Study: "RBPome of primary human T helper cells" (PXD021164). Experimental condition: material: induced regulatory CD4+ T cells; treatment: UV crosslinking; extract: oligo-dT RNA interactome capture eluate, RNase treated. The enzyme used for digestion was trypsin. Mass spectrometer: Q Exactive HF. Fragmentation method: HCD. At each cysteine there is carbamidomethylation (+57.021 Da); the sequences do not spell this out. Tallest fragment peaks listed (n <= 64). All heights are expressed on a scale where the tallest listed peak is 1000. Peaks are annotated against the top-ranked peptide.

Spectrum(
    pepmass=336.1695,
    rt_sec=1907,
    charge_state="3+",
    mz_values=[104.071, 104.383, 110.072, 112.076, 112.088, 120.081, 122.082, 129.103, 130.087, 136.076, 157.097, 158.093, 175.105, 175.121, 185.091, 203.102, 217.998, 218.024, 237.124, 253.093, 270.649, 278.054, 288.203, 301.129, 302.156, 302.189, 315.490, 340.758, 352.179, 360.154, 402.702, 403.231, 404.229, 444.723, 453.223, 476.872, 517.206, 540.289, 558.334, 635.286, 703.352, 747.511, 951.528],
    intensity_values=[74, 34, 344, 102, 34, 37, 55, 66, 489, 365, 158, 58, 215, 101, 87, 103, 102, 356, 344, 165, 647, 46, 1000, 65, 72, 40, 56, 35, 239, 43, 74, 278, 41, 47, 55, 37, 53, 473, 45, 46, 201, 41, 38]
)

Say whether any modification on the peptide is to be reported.
Modifications to report: none.

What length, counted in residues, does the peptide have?
8 amino acid residues.

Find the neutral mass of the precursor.
The m/z less the proton mass (1.00728), all multiplied by 3, is 1005.487 Da.

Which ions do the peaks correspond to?
110.072 [imm(H)], 112.088 [imm(R-NH3)], 136.076 [imm(Y)], 158.093 [y1-NH3+], 175.105 [a2+], 175.121 [y1+], 185.091 [b2-H2O+], 203.102 [b2+], 253.093 [int. HD], 270.649 [y4++], 288.203 [y2+], 301.129 [int. YH], 352.179 [y5++], 360.154 [b6++], 402.702 [y6++], 403.231 [y3+], 453.223 [y7++], 517.206 [int. TYHD], 540.289 [y4+], 703.352 [y5+]

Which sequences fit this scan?
TTTYHDLR
Certainty: confident

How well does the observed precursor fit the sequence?
A theoretical m/z of 336.1699 puts the error at -1.3 ppm.

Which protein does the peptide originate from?
Msx2-interacting protein (SPEN, Q96T58), residues 448 to 455.

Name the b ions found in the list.
b2 and b6.